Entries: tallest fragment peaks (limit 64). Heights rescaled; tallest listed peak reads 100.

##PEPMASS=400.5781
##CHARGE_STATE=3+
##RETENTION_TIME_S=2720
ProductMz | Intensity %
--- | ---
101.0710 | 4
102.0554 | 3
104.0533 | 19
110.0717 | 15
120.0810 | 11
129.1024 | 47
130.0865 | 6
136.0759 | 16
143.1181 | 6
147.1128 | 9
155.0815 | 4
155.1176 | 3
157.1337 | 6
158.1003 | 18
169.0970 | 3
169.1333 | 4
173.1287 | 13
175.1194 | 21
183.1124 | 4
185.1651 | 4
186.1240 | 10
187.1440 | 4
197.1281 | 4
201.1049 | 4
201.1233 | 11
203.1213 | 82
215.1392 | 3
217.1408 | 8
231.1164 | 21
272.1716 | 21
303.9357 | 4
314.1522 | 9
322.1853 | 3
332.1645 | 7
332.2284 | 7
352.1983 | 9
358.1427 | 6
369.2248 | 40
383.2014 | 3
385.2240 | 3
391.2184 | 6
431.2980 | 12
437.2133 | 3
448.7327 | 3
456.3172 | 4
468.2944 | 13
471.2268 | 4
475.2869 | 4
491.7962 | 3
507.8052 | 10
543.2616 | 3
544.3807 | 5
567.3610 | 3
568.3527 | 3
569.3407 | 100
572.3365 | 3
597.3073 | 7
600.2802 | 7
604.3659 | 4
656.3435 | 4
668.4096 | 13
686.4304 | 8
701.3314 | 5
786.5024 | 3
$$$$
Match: GKPMELIVGKK
Match probability: 90%
Theoretical neutral mass: 1198.7108 Da
Cleavages seen: 7 of 10
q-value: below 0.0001
From protein: AH receptor-interacting protein (Aip, O08915)
Residues: 57-67
Protein's organism: Mus musculus
Precursor neutral mass: 1198.712 Da
Stretches of unproven order: G1-K2, P3-M4, G9-K10
Assignments:
102.0554: immonium E
104.0533: immonium M
129.1024: y1-H2O
130.0865: y1-NH3
147.1128: y1
169.0970: b2-NH3
186.1240: b2
332.2284: y3
431.2980: y4
507.8052: y9²⁺
543.2616: b5
544.3807: y5
656.3435: b6
786.5024: y7
Another precursor seems to contribute: MVTVPPR [z=2] - y1 175.1194, b2 231.1164, y2 272.1716, b3 332.1645, y3 369.2248, y4 468.2944, y5 569.3407, y6 668.4096

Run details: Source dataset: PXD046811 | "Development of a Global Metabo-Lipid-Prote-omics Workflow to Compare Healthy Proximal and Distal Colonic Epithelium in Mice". The biological material was derived from Mus musculus. Sample conditions: genotype: wild type; health: healthy. Digested with trypsin. Instrument used: Q Exactive HF-X. Fragmentation used: HCD.